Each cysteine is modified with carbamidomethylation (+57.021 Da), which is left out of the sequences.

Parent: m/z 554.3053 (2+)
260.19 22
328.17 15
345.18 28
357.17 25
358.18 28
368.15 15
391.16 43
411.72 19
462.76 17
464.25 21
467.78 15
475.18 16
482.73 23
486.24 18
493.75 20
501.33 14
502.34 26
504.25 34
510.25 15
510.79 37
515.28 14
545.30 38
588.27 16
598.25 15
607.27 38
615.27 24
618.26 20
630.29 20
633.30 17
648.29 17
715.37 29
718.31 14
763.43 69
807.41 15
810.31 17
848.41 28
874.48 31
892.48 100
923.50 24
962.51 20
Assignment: SKEFDQIIK
Probability: 0.99
Elemental formula: C50H82N12O16; Theoretical neutral mass: 1106.5972 Da; Mass error: -1.0 ppm; Measured neutral mass: 1106.596 Da; Residues whose order the peaks leave open: F4-D5, Q6-I7, I8-K9
Assigned peaks: y7 (892.48) | y6 (763.43) | int. FDQ (391.16) | b5 (607.27) | prec-18^2 (545.30) | y8^2 (510.79) | y7-18 (874.48) | b3 (345.18) | b7 (848.41) | y2 (260.19) | y4 (501.33) | b6-17 (718.31)

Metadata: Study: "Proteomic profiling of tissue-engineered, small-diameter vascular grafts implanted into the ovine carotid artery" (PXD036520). The sample comes from Ovis aries. For digestion, trypsin was used. For these measurements the instrument was timsTOF Pro.